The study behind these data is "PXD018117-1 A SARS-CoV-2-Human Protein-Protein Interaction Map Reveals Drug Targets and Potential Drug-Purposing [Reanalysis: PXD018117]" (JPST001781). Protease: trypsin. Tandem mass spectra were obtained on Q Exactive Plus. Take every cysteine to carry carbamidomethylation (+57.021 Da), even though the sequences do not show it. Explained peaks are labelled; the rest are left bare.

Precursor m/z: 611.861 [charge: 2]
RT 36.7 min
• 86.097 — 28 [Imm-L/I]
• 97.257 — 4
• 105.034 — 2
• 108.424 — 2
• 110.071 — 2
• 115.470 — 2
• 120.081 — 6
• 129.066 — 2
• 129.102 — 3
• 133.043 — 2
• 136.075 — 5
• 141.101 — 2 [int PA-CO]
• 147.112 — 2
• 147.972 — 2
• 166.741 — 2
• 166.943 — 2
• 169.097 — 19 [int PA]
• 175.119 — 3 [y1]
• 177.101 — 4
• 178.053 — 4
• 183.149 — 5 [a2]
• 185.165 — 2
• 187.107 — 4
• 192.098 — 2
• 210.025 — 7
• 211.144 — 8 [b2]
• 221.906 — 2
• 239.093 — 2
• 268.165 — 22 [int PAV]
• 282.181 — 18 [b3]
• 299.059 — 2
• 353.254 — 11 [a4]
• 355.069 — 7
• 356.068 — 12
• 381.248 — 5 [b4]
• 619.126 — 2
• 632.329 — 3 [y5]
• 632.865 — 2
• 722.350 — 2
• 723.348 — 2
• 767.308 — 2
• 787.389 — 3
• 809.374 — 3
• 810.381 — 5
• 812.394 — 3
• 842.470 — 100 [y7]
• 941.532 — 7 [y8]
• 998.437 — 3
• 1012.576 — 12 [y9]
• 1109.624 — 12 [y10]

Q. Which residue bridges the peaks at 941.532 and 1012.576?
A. Gap 71.044: alanine (A), residue mass 71.037.

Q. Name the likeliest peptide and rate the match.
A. IPAVPLTELNR
Confidence in the match: 99%

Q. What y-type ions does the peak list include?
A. y1, y5, y7, y8, y9 and y10.

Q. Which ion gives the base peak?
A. The ion y7 gives the peak at m/z 842.470; it corresponds to the last 7 residues (PLTELNR), charge 1+.

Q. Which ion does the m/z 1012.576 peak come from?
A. The ion at m/z 1012.576 is y9, corresponding to the last 9 residues (AVPLTELNR), charge 1+.